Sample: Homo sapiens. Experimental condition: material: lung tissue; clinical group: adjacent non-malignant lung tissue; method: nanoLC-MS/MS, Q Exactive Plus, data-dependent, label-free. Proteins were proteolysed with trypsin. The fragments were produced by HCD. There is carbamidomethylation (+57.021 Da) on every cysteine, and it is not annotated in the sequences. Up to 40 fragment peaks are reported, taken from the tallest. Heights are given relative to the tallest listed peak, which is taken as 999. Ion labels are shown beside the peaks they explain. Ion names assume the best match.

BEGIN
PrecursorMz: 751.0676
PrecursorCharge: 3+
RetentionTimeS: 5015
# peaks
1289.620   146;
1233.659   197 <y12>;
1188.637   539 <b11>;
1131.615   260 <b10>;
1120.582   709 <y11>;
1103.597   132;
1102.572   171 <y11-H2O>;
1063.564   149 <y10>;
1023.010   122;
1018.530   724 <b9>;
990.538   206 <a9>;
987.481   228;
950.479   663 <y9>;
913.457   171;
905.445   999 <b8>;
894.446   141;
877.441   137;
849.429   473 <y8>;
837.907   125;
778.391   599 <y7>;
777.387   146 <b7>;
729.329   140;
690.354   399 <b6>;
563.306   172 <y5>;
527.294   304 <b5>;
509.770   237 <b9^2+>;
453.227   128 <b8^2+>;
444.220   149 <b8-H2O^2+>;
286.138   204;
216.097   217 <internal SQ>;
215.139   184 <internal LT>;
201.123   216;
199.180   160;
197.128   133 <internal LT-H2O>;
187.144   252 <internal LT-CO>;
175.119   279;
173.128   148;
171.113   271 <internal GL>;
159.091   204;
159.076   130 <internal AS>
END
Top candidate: RAEGLYSQLLGLTASQSN[+0.9840]LTK (confidence 95%)
Elemental formula: C97H163N27O34
Bonds covered: 11 of 20
From protein: Plasmalemma vesicle-associated protein (PLVAP, Q9BX97)
Protein positions: 66-86
Organism: Homo sapiens
Observed mass: 2250.181 Da
Residues whose order the peaks leave open: R1-L5, S15-Q16, S17-K21